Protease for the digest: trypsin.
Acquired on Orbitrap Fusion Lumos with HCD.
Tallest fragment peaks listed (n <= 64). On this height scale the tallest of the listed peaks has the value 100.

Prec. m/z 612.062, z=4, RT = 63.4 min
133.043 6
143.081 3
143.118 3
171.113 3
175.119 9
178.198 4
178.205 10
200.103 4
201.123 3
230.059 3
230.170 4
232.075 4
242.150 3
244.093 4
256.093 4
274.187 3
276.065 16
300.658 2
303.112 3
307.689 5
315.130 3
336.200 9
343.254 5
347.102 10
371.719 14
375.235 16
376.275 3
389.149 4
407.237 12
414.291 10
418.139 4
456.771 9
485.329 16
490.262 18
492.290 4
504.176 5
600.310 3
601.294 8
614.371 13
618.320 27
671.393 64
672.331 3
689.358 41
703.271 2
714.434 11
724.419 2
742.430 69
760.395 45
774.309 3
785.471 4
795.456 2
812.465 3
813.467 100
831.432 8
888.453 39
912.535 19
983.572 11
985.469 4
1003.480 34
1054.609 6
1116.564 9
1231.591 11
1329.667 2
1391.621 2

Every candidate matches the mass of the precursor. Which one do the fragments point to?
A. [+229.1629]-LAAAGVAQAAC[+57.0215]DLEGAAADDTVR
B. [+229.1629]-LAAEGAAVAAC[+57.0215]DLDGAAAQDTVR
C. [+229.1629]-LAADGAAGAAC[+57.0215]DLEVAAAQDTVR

Best fit: B
How many b and y ions does each candidate match? 7 for A, 24 for B and 11 for C.

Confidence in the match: 0.99
Identified fragments: 813.47 b7, 742.43 b6, 671.39 b5, 760.40 y7, 689.36 y6, 888.45 y9, 1003.48 y10, 618.32 y5, 912.54 b8, 490.26 y4, 375.24 y3, 485.33 b3, 276.07 int C[+57.0215]D, 614.37 b4, 983.57 b9, 1231.59 y12, 714.43 a6, 347.10 int AC[+57.0215]D, 414.29 b2, 1116.56 y11, 175.12 y1, 831.43 y8, 601.29 y5-NH3, 133.04 Imm-C(cam), 1054.61 b10, 504.18 int C[+57.0215]DLD, 343.25 b1, 785.47 a7, 418.14 int AAC[+57.0215]D, 230.17 whole tag, 200.10 int AQ, 389.15 int C[+57.0215]DL, 244.09 int QD, 985.47 y10-H2O, 232.08 int AC[+57.0215], 143.08 int AA, 171.11 int AV, 315.13 int AQD, 201.12 int TV, 274.19 y2, 143.12 int AV-CO, 303.11 int AAC[+57.0215], 600.31 y5-H2O, 242.15 int AAV, 672.33 y6-NH3, 1329.67 b12, 300.66 y5-H2O 2+, 724.42 b6-H2O, 1391.62 y13, 795.46 b7-H2O